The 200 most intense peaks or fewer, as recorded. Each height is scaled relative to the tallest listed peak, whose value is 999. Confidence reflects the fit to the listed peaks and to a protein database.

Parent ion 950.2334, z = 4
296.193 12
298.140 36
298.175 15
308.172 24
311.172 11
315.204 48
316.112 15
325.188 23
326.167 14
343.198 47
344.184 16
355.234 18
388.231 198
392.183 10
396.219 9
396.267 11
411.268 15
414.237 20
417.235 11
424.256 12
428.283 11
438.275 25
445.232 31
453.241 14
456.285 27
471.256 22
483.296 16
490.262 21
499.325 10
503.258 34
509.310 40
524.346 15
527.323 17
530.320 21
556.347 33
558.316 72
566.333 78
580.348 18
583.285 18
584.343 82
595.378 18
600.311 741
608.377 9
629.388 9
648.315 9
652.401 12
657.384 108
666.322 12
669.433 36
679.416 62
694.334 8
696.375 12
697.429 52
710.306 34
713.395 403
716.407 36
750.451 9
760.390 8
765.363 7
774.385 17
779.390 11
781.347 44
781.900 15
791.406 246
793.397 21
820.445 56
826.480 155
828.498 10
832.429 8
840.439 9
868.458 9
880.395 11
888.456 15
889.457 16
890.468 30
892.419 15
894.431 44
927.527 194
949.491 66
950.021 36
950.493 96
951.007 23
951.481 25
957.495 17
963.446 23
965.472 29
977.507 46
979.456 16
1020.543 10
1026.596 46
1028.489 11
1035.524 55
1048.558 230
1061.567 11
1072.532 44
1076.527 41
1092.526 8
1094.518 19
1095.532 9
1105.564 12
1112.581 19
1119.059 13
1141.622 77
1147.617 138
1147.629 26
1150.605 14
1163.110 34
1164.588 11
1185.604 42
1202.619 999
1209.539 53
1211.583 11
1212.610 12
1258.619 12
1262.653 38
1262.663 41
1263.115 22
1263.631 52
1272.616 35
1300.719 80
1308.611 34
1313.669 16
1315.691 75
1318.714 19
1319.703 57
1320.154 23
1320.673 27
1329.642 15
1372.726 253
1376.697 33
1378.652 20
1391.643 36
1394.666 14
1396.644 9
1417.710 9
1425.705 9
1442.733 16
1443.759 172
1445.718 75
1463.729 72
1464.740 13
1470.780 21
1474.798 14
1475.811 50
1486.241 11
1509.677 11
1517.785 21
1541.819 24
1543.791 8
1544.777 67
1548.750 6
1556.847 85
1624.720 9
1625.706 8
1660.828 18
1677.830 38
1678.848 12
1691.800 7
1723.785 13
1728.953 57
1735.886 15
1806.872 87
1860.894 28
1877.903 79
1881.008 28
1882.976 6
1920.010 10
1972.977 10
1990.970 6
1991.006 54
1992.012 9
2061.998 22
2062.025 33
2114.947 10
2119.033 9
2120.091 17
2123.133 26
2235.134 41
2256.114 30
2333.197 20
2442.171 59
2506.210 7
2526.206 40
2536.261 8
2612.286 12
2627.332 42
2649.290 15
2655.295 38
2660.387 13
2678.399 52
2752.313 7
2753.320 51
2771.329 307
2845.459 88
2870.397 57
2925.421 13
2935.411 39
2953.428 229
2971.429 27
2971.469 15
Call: GLHHLVYEVVDNSVDEALAGHADTIDVTILPDGGVR at M+1
Posterior probability: 99%
Modified residues: none; Theoretical neutral mass: 3795.9068 Da; Source protein: DNA gyrase subunit B (gyrBR2, A0ABY3Z3I6); Measured neutral mass: 3796.904 Da (M+1 peak); Stretches of unproven order: G1-H3, E8-V9, T24-I25, G33-R36
Peak identities: 388.231: y4, 503.258: y5, 600.311: y6, 713.395: y7, 826.480: y8, 927.527: y9, 1026.596: y10, 1141.622: y11, 1470.780: y14, 1541.819: y15, 1735.886: y17, 868.458: y17²⁺, 1920.010: y19, 2120.091: y21, 2235.134: y22, 308.172: b3, 445.232: b4, 558.316: b5, 657.384: b6, 820.445: b7, 1048.558: b9, 1147.629: b10, 1262.653: b11, 1376.697: b12, 1463.729: b13, 781.900: b14²⁺, 1677.830: b15, 1806.872: b16, 1877.903: b17, 1991.006: b18, 2062.025: b19, 2119.033: b20, 2256.114: b21, 2442.171: b23, 2771.329: b26, 2870.397: b27, 2971.429: b28, 583.285: y6-NH3, 696.375: y7-NH3, 1445.718: b13-H2O, 1544.777: b14-H2O, 1860.894: b17-NH3, 1972.977: b18-H2O, 2526.206: b24-NH3, 1263.115: b24-H2O²⁺, 1320.154: b25-NH3²⁺, 2753.320: b26-H2O, 2953.428: b28-H2O, 417.235: a4, 530.320: a5, 629.388: a6, 316.112: internal DEA, 326.167: internal LPD, 392.183: internal VYE, 1263.631: b24-H2O²⁺ M+1, 1320.673: b25-NH3²⁺ M+1, 1464.740: b13 M+1, 1678.848: b15 M+1, 1992.012: b18 M+1

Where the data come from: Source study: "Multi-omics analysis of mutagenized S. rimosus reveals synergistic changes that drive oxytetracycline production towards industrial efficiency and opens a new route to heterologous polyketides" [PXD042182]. The sample under study is from Streptomyces rimosus subsp. rimosus. Recorded for this sample: material: cells. Enzyme: trypsin. The instrument was Q Exactive HF. These are deconvoluted peaks, so an ion of higher charge, the precursor included, can appear at its 1+ m/z.